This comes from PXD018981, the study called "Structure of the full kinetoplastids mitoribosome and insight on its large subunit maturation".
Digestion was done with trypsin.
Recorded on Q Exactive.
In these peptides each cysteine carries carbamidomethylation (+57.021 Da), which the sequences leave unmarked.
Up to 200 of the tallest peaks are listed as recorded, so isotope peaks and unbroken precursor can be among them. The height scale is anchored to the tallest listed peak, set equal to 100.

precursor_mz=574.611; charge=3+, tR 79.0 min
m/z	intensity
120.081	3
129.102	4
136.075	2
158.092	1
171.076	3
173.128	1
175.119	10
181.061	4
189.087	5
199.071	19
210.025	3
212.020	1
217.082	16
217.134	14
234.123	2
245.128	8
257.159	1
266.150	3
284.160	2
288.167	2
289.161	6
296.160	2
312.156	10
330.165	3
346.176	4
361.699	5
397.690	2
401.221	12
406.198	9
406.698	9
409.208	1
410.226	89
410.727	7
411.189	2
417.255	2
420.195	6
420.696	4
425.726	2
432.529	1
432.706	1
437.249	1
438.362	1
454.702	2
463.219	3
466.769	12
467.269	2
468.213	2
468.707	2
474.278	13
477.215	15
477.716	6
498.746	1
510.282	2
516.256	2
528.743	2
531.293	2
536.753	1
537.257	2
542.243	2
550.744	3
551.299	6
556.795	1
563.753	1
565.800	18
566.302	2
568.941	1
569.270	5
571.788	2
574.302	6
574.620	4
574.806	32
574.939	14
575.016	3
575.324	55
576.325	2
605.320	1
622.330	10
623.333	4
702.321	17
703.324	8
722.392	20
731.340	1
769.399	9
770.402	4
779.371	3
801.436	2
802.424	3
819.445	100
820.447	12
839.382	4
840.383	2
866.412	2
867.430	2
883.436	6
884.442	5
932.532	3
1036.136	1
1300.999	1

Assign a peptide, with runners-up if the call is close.
MLRDADHNFANYVR
Match confidence: confident

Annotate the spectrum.
120.08 (imm(F)), 136.08 (imm(Y)), 158.09 (y1-NH3), 175.12 (y1), 217.13 (a2), 245.13 (b2), 257.16 (y2-NH3), 411.19 (b7-H2O(2+)), 420.20 (b7(2+)), 420.70 (b7(2+) 13C), 437.25 (y3), 468.21 (b8-H2O(2+)), 468.71 (b8-NH3(2+)), 477.22 (b8(2+)), 477.72 (b8(2+) 13C), 516.26 (b4), 542.24 (b9-NH3(2+)), 550.74 (b9(2+)), 551.30 (y4), 568.94 (prec-NH3(3+)), 622.33 (y5), 623.33 (y5 13C), 702.32 (b6), 703.32 (b6 13C), 769.40 (y6), 770.40 (y6 13C), 839.38 (b7), 840.38 (b7 13C), 866.41 (y7-NH3), 883.44 (y7), 884.44 (y7 13C)

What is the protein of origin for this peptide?
Uncharacterized protein (C3747_28g79, A0A2V2X490, Trypanosoma cruzi), residues 404 to 417 (shared; other genes: 1).